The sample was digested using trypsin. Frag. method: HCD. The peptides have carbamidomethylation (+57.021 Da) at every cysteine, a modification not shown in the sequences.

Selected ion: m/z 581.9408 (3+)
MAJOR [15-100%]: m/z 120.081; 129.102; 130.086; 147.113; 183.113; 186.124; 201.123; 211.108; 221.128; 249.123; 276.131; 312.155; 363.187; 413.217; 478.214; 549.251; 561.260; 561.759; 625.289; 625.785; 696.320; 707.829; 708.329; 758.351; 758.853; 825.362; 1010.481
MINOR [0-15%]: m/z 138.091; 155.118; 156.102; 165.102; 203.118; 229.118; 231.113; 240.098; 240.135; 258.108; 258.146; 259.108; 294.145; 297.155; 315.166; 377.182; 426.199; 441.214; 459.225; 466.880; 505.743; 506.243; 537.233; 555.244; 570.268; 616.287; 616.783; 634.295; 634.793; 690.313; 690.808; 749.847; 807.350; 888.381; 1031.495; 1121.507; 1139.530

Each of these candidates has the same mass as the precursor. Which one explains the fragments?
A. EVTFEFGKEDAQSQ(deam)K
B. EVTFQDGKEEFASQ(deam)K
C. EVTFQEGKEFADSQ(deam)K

EVTFQEGKEFADSQ(deam)K, option C.

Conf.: firm
Fragment annotation: 120.081 immonium F, 129.102 y1-H2O, 130.086 y1-NH3, 147.113 y1, 186.124 int GK, 201.123 a2, 211.108 b2-H2O, 221.128 int TF-CO, 229.118 b2, 231.113 int TF-H2O, 240.098 int QE-H2O, 249.123 int TF, 258.108 int QE, 258.146 y2-H2O, 297.155 int EGK-H2O, 312.155 b3-H2O, 315.166 int EGK, 363.187 y3, 377.182 int TFQ, 459.225 b4-H2O, 478.214 y4, 505.743 y9^2+, 506.243 y9^2+ isotope, 549.251 y5, 561.260 y10-H2O^2+, 561.759 y10-H2O^2+ isotope, 570.268 y10^2+, 625.289 b11-NH3^2+, 625.785 y11-NH3^2+, 634.295 y11^2+, 634.793 y11^2+ isotope, 696.320 y6, 707.829 y12^2+, 758.351 y13^2+, 758.853 y13^2+ isotope, 807.350 y7-H2O, 825.362 y7, 1010.481 y9, 1121.507 y10-H2O, 1139.530 y10